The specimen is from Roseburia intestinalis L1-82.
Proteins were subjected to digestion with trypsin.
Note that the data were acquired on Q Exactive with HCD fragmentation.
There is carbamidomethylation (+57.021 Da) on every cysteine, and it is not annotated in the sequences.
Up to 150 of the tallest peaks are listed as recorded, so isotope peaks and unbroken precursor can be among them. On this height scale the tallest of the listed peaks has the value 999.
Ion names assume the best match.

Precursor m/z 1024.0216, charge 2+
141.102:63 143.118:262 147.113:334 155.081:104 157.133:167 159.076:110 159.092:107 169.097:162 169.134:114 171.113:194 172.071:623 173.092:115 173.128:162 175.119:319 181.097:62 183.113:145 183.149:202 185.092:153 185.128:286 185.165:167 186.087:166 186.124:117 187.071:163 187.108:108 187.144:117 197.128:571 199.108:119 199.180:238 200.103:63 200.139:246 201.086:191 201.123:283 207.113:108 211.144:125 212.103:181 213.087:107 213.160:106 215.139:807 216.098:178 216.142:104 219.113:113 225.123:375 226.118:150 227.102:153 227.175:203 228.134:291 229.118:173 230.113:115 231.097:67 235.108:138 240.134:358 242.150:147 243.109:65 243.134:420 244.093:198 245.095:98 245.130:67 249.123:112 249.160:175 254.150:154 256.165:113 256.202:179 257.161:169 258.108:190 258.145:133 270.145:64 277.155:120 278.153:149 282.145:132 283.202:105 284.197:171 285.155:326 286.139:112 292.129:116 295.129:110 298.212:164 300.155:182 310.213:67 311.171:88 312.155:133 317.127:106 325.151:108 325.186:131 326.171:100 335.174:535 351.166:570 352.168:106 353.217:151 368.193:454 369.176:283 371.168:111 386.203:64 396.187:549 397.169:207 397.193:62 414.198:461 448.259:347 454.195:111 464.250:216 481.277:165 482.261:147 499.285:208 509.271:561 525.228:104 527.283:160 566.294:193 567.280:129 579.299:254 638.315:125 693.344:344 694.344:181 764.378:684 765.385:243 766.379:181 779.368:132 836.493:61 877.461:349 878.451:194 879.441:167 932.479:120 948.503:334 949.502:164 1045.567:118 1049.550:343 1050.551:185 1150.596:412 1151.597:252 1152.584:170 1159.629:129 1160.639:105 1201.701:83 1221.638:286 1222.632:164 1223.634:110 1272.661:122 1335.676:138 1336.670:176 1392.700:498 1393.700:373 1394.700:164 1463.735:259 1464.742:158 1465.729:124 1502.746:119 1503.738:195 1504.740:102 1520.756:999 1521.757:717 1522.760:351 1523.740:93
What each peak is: [(147.113, "y1"), (278.153, "y2"), (335.174, "y3"), (448.259, "y4"), (579.299, "y5"), (693.344, "y6"), (764.378, "y7"), (877.461, "y8"), (948.503, "y9"), (1049.550, "y10"), (1150.596, "y11"), (1221.638, "y12"), (1335.676, "y13"), (1392.700, "y14"), (1463.735, "y15"), (1520.756, "y16"), (243.134, "b2"), (300.155, "b3"), (414.198, "b4"), (527.283, "b5"), (1502.746, "y16-H2O"), (1503.738, "y16-NH3"), (225.123, "b2-H2O"), (282.145, "b3-H2O"), (396.187, "b4-H2O"), (397.169, "b4-NH3"), (509.271, "b5-H2O"), (566.294, "b6-H2O"), (567.280, "b6-NH3"), (638.315, "b7-NH3"), (215.139, "a2"), (386.203, "a4"), (499.285, "a5"), (143.118, "int(IG-CO)"), (155.081, "int(AT-H2O)"), (157.133, "int(AI-CO)"), (171.113, "int(IG)"), (172.071, "int(GN)"), (173.092, "int(AT)"), (185.128, "int(AI)"), (186.087, "int(NA)"), (200.139, "int(NI-CO)"), (228.134, "int(NI)"), (242.150, "int(IGA)"), (243.109, "int(AGN)"), (245.130, "int(ML)"), (256.165, "int(AIA)"), (285.155, "int(IGN)"), (317.127, "int(ANM)"), (216.142, "a2 isotope"), (397.193, "b4-H2O isotope"), (694.344, "y6 isotope"), (765.385, "y7 isotope"), (949.502, "y9 isotope"), (1050.551, "y10 isotope"), (1151.597, "y11 isotope"), (1222.632, "y12 isotope"), (1223.634, "y12 2nd isotope"), (1336.670, "y13 isotope"), (1393.700, "y14 isotope"), (1394.700, "y14 2nd isotope"), (1464.742, "y15 isotope"), (1504.740, "y16-NH3 isotope"), (1521.757, "y16 isotope"), (1522.760, "y16 2nd isotope")]
Plausible peptides: {"EIGNIGAGNATTAIANMLGMK": "99%"}
Mods: none | Elemental formula: C85H147N25O29S2 | Protein: CheC-like family protein (cheC, C7GBT2) | Residues: 19-39 | Species: Roseburia intestinalis | Neutral mass: 2046.029 Da